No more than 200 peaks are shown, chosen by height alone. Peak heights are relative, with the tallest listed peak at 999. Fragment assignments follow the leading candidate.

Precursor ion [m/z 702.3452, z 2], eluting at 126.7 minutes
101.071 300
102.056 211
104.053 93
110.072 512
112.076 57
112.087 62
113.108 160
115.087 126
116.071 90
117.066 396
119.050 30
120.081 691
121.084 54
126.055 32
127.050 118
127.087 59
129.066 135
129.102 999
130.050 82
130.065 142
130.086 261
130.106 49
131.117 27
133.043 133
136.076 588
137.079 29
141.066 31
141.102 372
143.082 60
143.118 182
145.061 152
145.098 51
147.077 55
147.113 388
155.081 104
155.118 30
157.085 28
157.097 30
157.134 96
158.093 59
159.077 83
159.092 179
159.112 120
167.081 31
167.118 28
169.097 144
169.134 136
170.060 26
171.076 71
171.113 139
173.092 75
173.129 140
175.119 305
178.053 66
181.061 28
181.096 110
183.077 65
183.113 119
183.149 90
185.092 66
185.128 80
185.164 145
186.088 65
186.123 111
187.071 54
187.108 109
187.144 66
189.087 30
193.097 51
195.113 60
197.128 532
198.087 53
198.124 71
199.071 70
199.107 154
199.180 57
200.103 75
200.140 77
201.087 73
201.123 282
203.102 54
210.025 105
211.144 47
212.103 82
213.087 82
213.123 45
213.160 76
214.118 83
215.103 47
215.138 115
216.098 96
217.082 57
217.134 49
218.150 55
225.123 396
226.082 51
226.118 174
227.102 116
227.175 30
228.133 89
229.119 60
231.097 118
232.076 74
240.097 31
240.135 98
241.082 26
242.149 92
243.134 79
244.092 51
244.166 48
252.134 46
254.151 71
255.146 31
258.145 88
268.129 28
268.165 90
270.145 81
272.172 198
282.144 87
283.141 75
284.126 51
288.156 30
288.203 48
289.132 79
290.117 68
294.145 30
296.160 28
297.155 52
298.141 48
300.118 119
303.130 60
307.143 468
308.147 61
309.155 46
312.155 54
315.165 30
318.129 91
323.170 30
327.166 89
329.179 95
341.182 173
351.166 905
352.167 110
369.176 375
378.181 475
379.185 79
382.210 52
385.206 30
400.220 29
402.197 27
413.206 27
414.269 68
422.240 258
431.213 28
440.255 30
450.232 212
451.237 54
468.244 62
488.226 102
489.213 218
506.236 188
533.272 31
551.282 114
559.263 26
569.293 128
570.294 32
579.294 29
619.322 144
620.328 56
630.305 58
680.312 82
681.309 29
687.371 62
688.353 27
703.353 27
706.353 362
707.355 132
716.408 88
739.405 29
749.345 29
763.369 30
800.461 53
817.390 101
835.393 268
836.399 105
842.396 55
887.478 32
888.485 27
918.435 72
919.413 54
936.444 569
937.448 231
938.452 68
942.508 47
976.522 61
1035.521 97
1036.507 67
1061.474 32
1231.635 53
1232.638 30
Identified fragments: 147.113 y1 +K; 307.143 y2 +C(cam); 378.181 y3 +A; 506.236 y4 +Q; 619.322 y5 +I; 706.353 y6 +S; 835.393 y7 +E; 936.444 y8 +T; 1035.521 y9 +V; 225.123 b2 +(pyro)-QI; 282.144 b3 +G; 369.176 b4 +S; 468.244 b5 +V; 569.293 b6 +T; 129.102 y1-H2O; 130.086 y1-NH3; 289.132 y2-H2O; 290.117 y2-NH3; 488.226 y4-H2O; 489.213 y4-NH3; 817.390 y7-H2O; 918.435 y8-H2O; 919.413 y8-NH3; 351.166 b4-H2O; 450.232 b5-H2O; 551.282 b6-H2O; 197.128 a2; 254.151 a3; 341.182 a4; 240.135 int IGS-H2O; 258.145 int IGS; 270.145 int SVT-H2O; 288.156 int SVT; 300.118 int TES-H2O; 318.129 int TES; 329.179 int SIQ; 400.220 int SIQA; 431.213 int TESI; 101.071 Q immonium; 102.056 E immonium; 133.043 C(cam) immonium; 308.147 y2 M+1; 352.167 b4-H2O M+1; 379.185 y3 M+1; 451.237 b5-H2O M+1; 570.294 b6 M+1; 620.328 y5 M+1; 707.355 y6 M+1; 836.399 y7 M+1; 937.448 y8 M+1; 938.452 y8 M+2
Match: (pyro)-QIGSVTESIQAC(cam)K
Certainty: 0.50
Alternatives: (pyro)-QIGSVTESLQAC(cam)K, 0.50
Measured neutral mass: 1402.676 Da

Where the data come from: The sample was obtained from Homo sapiens. Sample conditions: material: peripheral blood mononuclear cells; treatment: inflammatory stimulation plus dexamethasone; extract: cytoplasmic proteins. Acquired with HCD fragmentation.